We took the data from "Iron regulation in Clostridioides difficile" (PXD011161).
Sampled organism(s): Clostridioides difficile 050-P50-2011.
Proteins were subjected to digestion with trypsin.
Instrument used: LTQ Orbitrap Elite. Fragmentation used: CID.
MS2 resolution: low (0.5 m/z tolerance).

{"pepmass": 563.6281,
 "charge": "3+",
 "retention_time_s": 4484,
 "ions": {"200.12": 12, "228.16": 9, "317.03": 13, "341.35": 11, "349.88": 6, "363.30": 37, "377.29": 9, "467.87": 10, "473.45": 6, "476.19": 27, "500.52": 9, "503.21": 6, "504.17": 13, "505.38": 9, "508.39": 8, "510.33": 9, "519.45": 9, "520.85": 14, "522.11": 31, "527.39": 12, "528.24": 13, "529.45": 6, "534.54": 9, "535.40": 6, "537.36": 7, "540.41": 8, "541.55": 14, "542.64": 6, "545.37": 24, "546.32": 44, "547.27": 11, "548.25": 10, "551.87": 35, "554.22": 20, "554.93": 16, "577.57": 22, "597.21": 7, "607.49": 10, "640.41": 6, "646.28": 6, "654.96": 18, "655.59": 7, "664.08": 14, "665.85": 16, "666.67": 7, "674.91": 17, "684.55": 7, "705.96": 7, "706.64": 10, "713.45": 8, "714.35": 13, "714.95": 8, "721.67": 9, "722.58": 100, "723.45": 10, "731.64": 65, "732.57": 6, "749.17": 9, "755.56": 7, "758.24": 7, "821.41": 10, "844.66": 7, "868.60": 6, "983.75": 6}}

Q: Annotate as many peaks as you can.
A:
- y13-H2O++, 722.58
- y13++, 731.64
- y3, 363.30
- y5, 577.57
- b12-H2O++, 654.96
- y12++, 674.91
- b12++, 664.08
- b13++, 714.35
- b5, 527.39
- b3, 341.35
- y7, 821.41
- y8++, 467.87
- b11++, 607.49
- b5-NH3, 510.33
- b14-H2O++, 749.17
- b2, 228.16
- b7, 755.56
- b8, 868.60
- b6, 640.41

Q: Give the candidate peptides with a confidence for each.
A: NIIGELDLDETLTSR
Conf.: 0.99
Could also be: none

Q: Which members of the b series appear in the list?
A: b2, b3, b5, b6, b7, b8, b11, b12 and b13.

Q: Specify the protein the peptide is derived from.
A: Protein modulating protease activity (qmcA, A0AAX3H0L9), residues 121 to 135; the same sequence is also encoded elsewhere (other genes: 2).

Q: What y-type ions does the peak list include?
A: y3, y5, y7, y8, y12 and y13.

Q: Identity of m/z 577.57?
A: m/z 577.57 is labelled y5, which refers to the last 5 residues (TLTSR), charge 1+.